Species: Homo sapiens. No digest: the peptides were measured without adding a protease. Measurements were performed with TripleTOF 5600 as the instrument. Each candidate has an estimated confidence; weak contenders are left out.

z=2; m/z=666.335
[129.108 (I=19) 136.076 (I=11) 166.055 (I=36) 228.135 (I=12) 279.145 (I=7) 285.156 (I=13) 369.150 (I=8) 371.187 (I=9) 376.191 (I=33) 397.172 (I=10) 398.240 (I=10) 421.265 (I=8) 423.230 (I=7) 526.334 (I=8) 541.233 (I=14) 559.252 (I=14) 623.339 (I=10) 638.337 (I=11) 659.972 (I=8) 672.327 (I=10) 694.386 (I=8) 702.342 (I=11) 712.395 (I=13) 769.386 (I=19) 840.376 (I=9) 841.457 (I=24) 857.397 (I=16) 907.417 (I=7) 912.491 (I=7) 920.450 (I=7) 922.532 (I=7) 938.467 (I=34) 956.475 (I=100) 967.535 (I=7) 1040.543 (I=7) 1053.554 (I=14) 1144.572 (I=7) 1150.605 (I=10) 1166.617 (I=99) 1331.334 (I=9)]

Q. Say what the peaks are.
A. 166.055 y1+ | 279.145 y2+ | 376.191 y3+ | 285.156 b3+ | 398.240 b4+ | 526.334 b5+ | 712.395 b7+ | 841.457 b8+ | 956.475 b9+ | 1053.554 b10+ | 1166.617 b11+ | 694.386 b7-H2O+ | 938.467 b9-H2O+ | 129.108 a2+

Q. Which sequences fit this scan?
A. VGQLKADEDPIM(ox) 99%

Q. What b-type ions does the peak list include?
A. b3, b4, b5, b7, b8, b9, b10 and b11.

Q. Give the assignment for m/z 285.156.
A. m/z 285.156 is assigned as b3+, that is, the first 3 residues (VGQ), charge 1+.

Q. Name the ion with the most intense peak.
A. m/z 956.475 is labelled b9+, which refers to the first 9 residues (VGQLKADED), charge 1+.

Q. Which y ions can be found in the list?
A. y1, y2 and y3.